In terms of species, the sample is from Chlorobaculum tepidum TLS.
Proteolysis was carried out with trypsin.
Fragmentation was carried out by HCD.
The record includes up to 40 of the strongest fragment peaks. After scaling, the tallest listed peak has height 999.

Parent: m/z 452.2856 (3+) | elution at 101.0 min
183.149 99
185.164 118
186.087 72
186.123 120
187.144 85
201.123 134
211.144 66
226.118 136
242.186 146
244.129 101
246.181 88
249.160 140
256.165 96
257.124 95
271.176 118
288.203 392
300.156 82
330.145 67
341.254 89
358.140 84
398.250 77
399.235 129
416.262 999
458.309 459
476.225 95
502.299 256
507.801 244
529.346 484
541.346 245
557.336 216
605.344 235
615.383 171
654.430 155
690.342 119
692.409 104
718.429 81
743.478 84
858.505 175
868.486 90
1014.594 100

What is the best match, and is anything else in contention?
LKVGVDKLANAVK (confidence 0.99)

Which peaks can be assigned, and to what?
y5 at 502.299, y10++ at 507.801, y11++ at 557.336, y8 at 858.505, y6 at 615.383, b2 at 242.186, y10 at 1014.594, internal VGV at 256.165, internal ANA at 257.124, b3 at 341.254, y2 at 246.181, y7 at 743.478
Another precursor seems to contribute: ADLM[Oxidation]GIIR, 2+, precursor 452.75. Ions: y2 at 288.203, b3 at 300.156, y4 at 458.309, y5 at 605.344, y6 at 718.429